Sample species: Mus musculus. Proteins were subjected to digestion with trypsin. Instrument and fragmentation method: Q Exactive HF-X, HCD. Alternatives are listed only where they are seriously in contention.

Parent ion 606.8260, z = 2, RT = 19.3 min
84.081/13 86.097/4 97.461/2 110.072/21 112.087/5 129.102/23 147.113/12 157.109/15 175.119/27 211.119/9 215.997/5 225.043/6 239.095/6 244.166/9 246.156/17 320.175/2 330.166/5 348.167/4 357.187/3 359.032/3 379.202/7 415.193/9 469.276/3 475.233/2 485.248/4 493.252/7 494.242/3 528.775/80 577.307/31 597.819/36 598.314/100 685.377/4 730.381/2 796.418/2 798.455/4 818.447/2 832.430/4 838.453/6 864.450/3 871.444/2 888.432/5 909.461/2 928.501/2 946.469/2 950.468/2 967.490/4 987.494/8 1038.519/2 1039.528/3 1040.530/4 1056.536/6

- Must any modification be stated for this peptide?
  Nope.

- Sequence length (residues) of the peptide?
  A total of 10 residues.

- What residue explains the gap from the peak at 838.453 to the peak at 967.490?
  The distance between the peaks is 129.037, which fits the residue mass of glutamate (E), 129.043.

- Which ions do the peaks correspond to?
  86.097: imm L/I
112.087: imm R-NH3
157.109: y1-H2O
175.119: y1
246.156: y2
357.187: y3-H2O
415.193: b3
528.775: y9 2+
597.819: p-H2O 2+
598.314: p-NH3 2+
685.377: y6
798.455: y7
838.453: b7
950.468: b8-NH3
967.490: b8
1038.519: b9
1039.528: y9-NH3
1040.530: y9-NH3 isotope
1056.536: y9

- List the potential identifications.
  REEIPGREAR, confident, 99%

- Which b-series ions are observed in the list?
  b3, b7, b8 and b9.

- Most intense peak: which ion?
  The ion p-NH3 2+ gives the peak at m/z 598.314; it corresponds to the whole peptide after loss of ammonia.

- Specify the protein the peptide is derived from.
  Gamma-taxilin (Txlng, Q8BHN1), residues 106 to 115.